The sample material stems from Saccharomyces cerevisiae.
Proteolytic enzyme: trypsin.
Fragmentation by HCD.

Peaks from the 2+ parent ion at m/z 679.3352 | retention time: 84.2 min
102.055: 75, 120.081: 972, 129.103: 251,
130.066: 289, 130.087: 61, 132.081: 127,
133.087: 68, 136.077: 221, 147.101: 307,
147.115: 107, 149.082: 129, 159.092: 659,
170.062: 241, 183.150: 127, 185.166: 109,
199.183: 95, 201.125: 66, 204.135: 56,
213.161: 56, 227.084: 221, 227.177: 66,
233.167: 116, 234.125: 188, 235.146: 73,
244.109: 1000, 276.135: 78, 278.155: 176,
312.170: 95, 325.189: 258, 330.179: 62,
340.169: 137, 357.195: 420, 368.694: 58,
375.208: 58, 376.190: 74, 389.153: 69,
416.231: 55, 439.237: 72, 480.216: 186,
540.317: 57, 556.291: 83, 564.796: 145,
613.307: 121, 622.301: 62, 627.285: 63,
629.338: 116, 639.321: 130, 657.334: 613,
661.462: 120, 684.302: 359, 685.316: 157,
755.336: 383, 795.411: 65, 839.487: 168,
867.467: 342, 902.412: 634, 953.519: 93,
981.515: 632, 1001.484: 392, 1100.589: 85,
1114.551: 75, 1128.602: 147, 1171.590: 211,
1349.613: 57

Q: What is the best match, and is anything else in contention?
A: WGLVFAGFSDMK (99%)

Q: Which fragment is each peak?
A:
120.081 → imm(F)
129.103 → y1-H2O
130.087 → y1-NH3
147.115 → y1
159.092 → imm(W)
185.166 → int LV-CO
213.161 → int LV
244.109 → b2
276.135 → int FAG
278.155 → y2
357.195 → b3
480.216 → y4
627.285 → y5
684.302 → y6
755.336 → y7
902.412 → y8
1001.484 → y9
1171.590 → y11

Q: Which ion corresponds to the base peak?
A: m/z 244.109: b2, the first 2 residues (WG), charge 1+.

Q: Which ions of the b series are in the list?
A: b2 and b3.